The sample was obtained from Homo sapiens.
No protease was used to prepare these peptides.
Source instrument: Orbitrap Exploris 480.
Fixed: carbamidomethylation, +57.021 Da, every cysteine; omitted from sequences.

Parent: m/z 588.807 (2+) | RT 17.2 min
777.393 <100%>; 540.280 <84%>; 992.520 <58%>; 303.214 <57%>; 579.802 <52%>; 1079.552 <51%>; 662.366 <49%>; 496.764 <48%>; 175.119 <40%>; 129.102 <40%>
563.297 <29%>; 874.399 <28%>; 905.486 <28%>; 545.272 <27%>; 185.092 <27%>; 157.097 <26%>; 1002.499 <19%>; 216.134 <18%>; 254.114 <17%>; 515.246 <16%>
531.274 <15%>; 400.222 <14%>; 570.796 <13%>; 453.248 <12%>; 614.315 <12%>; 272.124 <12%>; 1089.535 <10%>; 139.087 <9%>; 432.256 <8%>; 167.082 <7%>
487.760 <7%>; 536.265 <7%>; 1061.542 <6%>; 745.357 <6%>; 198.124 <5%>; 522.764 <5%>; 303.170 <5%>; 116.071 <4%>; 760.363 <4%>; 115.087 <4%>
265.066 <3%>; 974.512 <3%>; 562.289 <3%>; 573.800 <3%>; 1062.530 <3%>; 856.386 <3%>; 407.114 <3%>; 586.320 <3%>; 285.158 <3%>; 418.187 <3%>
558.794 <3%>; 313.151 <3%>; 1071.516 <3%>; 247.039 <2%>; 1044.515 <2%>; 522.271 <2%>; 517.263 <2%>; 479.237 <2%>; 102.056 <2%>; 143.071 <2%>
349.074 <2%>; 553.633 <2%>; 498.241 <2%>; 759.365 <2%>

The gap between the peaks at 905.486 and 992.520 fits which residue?
The distance between the peaks is 87.034, which fits the residue mass of serine (S), 87.032.

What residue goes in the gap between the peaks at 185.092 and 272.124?
Between the peaks lies a gap of 87.032, matching serine (S), for which the residue mass is 87.032.

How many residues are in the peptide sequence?
10 residues in total.

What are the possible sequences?
PSSKDVMEKR (0.99)

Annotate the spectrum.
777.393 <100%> y6; 540.280 <84%> y9^2; 992.520 <58%> y8; 303.214 <57%> y2; 579.802 <52%> precursor-H2O^2; 1079.552 <51%> y9; 662.366 <49%> y5; 496.764 <48%> y8^2; 175.119 <40%> y1; 129.102 <40%> n/a
563.297 <29%> y4; 874.399 <28%> b8; 905.486 <28%> y7; 545.272 <27%> n/a; 185.092 <27%> b2; 157.097 <26%> a2; 1002.499 <19%> b9; 216.134 <18%> SK internal; 254.114 <17%> b3-H2O; 515.246 <16%> b5
531.274 <15%> y9-H2O^2; 400.222 <14%> b4; 570.796 <13%> n/a; 453.248 <12%> y7^2; 614.315 <12%> b6; 272.124 <12%> b3; 1089.535 <10%> n/a; 139.087 <9%> n/a; 432.256 <8%> y3; 167.082 <7%> b2-H2O
487.760 <7%> y8-H2O^2; 536.265 <7%> n/a; 1061.542 <6%> y9-H2O; 745.357 <6%> b7; 198.124 <5%> SK-H2O internal; 522.764 <5%> n/a; 303.170 <5%> n/a; 116.071 <4%> n/a; 760.363 <4%> y6-NH3; 115.087 <4%> n/a
265.066 <3%> n/a; 974.512 <3%> y8-H2O; 562.289 <3%> n/a; 573.800 <3%> n/a; 1062.530 <3%> y9-NH3; 856.386 <3%> b8-H2O; 407.114 <3%> n/a; 586.320 <3%> a6; 285.158 <3%> n/a; 418.187 <3%> n/a
558.794 <3%> n/a; 313.151 <3%> n/a; 1071.516 <3%> n/a; 247.039 <2%> n/a; 1044.515 <2%> n/a; 522.271 <2%> n/a; 517.263 <2%> n/a; 479.237 <2%> n/a; 102.056 <2%> E immonium; 143.071 <2%> n/a
349.074 <2%> n/a; 553.633 <2%> n/a; 498.241 <2%> n/a; 759.365 <2%> n/a

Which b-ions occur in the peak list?
b2, b3, b4, b5, b6, b7, b8 and b9.

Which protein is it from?
Chromogranin-A (CHGA, P10645), residues 124 to 133.

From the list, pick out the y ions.
y1, y2, y3, y4, y5, y6, y7, y8 and y9.

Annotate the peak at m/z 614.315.
The m/z 614.315 peak is b6, meaning the first 6 residues (PSSKDV), charge 1+.